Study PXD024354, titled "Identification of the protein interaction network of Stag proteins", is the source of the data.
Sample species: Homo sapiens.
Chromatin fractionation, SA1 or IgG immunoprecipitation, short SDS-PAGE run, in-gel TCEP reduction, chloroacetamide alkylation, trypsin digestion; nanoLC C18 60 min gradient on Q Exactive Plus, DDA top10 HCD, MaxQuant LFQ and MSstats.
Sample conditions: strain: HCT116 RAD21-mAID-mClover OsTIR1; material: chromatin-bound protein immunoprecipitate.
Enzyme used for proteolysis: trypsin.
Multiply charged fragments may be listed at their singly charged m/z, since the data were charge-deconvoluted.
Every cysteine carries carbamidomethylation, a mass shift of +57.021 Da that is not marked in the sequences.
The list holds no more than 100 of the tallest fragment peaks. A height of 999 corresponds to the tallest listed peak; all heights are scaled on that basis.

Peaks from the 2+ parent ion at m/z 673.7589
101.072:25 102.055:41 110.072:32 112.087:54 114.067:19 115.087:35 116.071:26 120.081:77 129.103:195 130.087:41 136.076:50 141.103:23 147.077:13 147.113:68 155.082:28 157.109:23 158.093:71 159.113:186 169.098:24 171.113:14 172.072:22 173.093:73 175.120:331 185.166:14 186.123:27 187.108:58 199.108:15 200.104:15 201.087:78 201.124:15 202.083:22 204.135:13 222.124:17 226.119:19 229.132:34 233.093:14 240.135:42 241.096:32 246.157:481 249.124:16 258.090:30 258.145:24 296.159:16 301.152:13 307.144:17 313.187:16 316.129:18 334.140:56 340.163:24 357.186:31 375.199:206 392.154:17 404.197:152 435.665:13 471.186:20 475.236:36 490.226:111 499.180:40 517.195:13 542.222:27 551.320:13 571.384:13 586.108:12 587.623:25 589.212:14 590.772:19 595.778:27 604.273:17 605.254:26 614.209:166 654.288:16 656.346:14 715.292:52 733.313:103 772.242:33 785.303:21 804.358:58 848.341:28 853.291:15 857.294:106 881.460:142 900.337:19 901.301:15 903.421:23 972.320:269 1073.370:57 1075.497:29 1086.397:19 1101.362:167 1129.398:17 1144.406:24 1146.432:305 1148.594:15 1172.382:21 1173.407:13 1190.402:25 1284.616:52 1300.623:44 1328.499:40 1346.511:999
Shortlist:
1. AEFEDQDDEAR, carrying a sodium ion in place of a proton (+21.982 Da) at an undetermined site (prob. 90%)
Protein match: Ribosome biogenesis protein BMS1 homolog (BMS1, Q14692)
Location: 864-874
Organism: Homo sapiens
Precursor neutral mass: 1345.503 Da
Labelled peaks: {"175.12": "y1 +R", "246.16": "y2 +A", "375.20": "y3 +E", "490.23": "y4 +D", "605.25": "y5 +D", "733.31": "y6 +Q", "848.34": "y7 +D", "1146.43": "y9 +FE[+21.9819]", "201.09": "b2 +AE", "499.18": "b4 +FE[+21.9819]", "614.21": "b5 +D", "857.29": "b7 +QD", "972.32": "b8 +D", "1101.36": "b9 +E", "157.11": "y1-H2O", "158.09": "y1-NH3", "229.13": "y2-NH3", "357.19": "y3-H2O", "1129.40": "y9-NH3", "173.09": "a2", "471.19": "a4", "1073.37": "a9", "1346.51": "parent", "101.07": "immonium Q", "102.06": "immonium E", "112.09": "immonium R-NH3", "120.08": "immonium F"}